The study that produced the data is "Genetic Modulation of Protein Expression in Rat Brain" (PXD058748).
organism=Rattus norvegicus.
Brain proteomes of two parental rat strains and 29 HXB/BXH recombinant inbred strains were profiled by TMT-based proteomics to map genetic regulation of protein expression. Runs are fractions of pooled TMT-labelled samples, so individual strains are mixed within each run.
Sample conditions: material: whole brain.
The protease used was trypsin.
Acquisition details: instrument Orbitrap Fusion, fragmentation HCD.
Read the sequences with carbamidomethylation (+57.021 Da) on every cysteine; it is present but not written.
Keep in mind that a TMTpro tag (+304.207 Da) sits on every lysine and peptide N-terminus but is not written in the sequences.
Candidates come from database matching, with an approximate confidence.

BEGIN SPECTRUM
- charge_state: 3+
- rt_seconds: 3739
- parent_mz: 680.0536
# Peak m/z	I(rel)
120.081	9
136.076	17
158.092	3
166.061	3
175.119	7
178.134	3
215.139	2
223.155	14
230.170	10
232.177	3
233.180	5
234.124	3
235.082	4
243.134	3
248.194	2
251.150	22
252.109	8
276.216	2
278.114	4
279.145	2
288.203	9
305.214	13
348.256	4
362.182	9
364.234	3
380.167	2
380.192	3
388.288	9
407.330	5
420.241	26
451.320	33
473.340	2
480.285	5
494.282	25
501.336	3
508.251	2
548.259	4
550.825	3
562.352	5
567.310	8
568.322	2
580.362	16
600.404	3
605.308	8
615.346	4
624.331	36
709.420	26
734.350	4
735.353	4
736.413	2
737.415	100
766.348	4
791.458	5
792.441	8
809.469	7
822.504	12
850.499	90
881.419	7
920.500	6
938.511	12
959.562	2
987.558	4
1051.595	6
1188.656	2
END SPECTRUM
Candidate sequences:
* DFGLLHLEQTEK | 99%
Modified residues: only the fixed ones | Formula: C80[13C]14H150N18[15N]4O27 | Mass error: -0.1 ppm | Species: Rattus norvegicus | Precursor neutral mass: 2037.139 Da
Explained peaks:
- b4, 737.415
- b5, 850.499
- b3, 624.331
- y1, 451.320
- b1, 420.241
- a4, 709.420
- b6^2, 494.282
- LH internal, 251.150
- y2, 580.362
- LH-CO internal, 223.155
- tag ion, 305.214
- y5, 938.511
- a5, 822.504
- imm. F, 120.081
- HLE-H2O internal, 362.182
- b2, 567.310
- y4-NH3, 792.441
- y4, 809.469
- y6, 1051.595
- y5-H2O, 920.500
- y4-H2O, 791.458
- y2-H2O, 562.352
- b8^2, 615.346
- b6, 987.558
- LLH internal, 364.234
- b7^2, 550.825
- HLE internal, 380.192
- LE internal, 243.134
- LE-CO internal, 215.139
- HLEQ internal, 508.251
- y7, 1188.656
- a6, 959.562